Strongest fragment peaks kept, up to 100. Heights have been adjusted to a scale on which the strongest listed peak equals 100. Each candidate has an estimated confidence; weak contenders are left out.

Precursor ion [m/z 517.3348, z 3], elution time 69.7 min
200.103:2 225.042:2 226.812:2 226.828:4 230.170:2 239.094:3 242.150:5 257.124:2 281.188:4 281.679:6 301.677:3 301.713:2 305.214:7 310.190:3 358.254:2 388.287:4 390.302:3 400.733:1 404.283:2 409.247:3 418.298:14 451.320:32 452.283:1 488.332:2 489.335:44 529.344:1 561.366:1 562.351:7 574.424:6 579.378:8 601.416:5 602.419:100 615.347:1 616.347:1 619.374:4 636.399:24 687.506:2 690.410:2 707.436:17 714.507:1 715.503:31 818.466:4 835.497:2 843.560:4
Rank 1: (tmtpro)-LALIQAGQK(tmtpro)
Chance of being right: 99%
PTMs: a TMTpro tag on the N-terminus and a TMTpro tag on K9; Molecular formula: C58[13C]14H126N14[15N]4O18; Mass error: -1.5 ppm; Backbone bonds with an ion: 8 of 8; Observed mass: 1548.983 Da; Order not shown by the fragments: none
Peak assignments: 451.320 [y_1] | 579.378 [y_2] | 636.399 [y_3] | 707.436 [y_4] | 835.497 [y_5] | 418.298 [b_1] | 489.335 [b_2] | 602.419 [b_3] | 715.503 [b_4] | 843.560 [b_5] | 561.366 [y_2-H2O] | 562.351 [y_2-NH3] | 281.679 [y_2-NH3(2+)] | 619.374 [y_3-NH3] | 310.190 [y_3-NH3(2+)] | 690.410 [y_4-NH3] | 818.466 [y_5-NH3] | 390.302 [a_1] | 574.424 [a_3] | 687.506 [a_4] | 200.103 [int QA] | 242.150 [int IQ] | 257.124 [int QAG] | 305.214 [tag ion]

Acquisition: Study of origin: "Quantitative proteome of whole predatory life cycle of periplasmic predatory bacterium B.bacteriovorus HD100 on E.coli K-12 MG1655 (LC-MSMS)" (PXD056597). In terms of species, the sample is from Bdellovibrio bacteriovorus HD100. Sample details: strain: HD100 and K-12 MG1655; material: cell pellet; genotype: wild type; medium: Ca/HEPES buffer. Proteolytic enzyme: trypsin. Analysis was carried out on Orbitrap Fusion Lumos.